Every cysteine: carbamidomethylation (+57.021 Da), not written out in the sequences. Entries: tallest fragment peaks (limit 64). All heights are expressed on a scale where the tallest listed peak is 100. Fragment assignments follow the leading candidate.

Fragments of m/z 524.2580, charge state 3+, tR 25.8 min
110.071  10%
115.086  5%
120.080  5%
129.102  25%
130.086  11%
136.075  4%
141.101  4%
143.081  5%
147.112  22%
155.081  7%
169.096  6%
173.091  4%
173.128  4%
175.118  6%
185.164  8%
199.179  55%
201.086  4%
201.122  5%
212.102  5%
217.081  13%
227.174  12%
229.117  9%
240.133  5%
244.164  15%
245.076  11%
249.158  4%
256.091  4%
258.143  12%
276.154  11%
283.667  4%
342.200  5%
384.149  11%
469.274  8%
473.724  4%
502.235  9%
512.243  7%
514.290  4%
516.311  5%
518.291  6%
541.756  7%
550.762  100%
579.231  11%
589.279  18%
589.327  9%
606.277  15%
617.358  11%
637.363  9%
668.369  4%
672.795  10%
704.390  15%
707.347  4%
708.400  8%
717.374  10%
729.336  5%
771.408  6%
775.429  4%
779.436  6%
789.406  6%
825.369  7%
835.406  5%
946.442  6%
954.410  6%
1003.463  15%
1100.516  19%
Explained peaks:
y1 +K 147.112
y2 +E 276.154
y5 +PSE 589.279
y6 +K 717.374
y9 +GGD 946.442
y9 2+ 473.724
y10 +G 1003.463
y10 2+ 502.235
y11 +P 1100.516
y11 2+ 550.762
y13 2+ +DE 672.795
y14 2+ +L 729.336
b2 +LL 227.174
b3 +D 342.200
y1-H2O 129.102
y1-NH3 130.086
y2-H2O 258.143
y11-H2O 2+ 541.756
y12-H2O 2+ 606.277
a2 199.179
int(PG) 155.081
int(LD-CO) 201.122
int(PGG) 212.102
int(SE) 217.081
int(LD) 229.117
int(DE) 245.076
int(PGGGD) 384.149
int(PGGGDK) 512.243
Potential peptides:
- LLDEPGGGDKPSEEK [0.99]
Mods: none
Formula: C66H107N17O27
Theoretical neutral mass: 1569.7522 Da
Intensity explained: 65%
Bond coverage: 10 of 14
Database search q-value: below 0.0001
Taxon: Sparus aurata
Measured neutral mass: 1569.752 Da
Further peaks fit a co-eluting peptide: EGSASTEVLR, charge 2, m/z 524.77; its peaks: y1 175.118, y4 516.311, y5 617.358, y6 704.390, y7 775.429

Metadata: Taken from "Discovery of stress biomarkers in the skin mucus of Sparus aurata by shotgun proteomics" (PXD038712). Source species: Sparus aurata. Recorded for this sample: material: skin mucus; treatment: hypoxia. Proteolysis: trypsin. Tandem mass spectra were obtained on Q Exactive.